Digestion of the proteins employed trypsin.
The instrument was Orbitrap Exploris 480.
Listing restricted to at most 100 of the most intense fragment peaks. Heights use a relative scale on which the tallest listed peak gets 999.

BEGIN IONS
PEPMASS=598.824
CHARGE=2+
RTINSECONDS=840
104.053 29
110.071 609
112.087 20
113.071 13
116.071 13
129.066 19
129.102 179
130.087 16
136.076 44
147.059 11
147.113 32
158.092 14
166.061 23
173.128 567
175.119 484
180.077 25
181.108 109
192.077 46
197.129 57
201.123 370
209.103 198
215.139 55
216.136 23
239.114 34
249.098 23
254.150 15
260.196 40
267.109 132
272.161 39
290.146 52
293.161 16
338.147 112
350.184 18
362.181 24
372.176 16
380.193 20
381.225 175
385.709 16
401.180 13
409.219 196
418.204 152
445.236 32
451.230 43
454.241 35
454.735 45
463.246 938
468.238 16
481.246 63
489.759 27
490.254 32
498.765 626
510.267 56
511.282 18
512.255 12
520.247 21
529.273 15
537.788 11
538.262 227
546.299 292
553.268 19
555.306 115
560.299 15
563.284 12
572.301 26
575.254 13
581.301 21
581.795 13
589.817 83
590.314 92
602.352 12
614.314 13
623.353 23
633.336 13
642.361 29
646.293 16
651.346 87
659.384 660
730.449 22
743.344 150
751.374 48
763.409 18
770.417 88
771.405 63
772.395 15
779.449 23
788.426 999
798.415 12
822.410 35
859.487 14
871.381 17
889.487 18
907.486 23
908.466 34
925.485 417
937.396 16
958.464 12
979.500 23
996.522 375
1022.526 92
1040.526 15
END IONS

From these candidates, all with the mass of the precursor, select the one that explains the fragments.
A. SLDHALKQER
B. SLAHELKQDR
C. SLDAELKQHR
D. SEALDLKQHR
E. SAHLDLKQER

Choice B (SLAHELKQDR). In terms of matched b and y ions, the counts are 6 for A, 18 for B, 6 for C, 3 for D and 5 for E.

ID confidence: 99%
Fragment matches: {"110.071": "H immonium", "112.087": "R-NH3 immonium", "158.092": "y1-NH3+", "173.128": "a2+", "175.119": "y1+", "181.108": "int. AH-CO", "201.123": "b2+", "209.103": "int. AH", "239.114": "int. HE-CO", "249.098": "int. HE-H2O", "254.150": "b3-H2O+", "267.109": "int. HE", "272.161": "b3+", "290.146": "y2+", "338.147": "int. AHE", "362.181": "int. HEL-H2O", "380.193": "int. HEL", "381.225": "a4+", "385.709": "y6-H2O++", "401.180": "y3-NH3+", "409.219": "b4+", "418.204": "y3+", "451.230": "int. LAHE", "454.241": "y7-H2O++", "454.735": "y7-NH3++", "463.246": "y7++", "489.759": "y8-H2O++", "490.254": "y8-NH3++", "498.765": "y8++", "510.267": "a5+", "520.247": "b5-H2O+", "529.273": "y4-NH3+", "538.262": "b5+", "546.299": "y4+", "555.306": "y9++", "589.817": "precursor-H2O++", "590.314": "precursor-NH3++", "623.353": "a6+", "633.336": "b6-H2O+", "642.361": "y5-NH3+", "651.346": "b6+", "659.384": "y5+", "770.417": "y6-H2O+", "771.405": "y6-NH3+", "779.449": "b7+", "788.426": "y6+", "889.487": "b8-H2O+", "908.466": "y7-NH3+", "925.485": "y7+", "979.500": "y8-NH3+", "996.522": "y8+", "1022.526": "b9+"}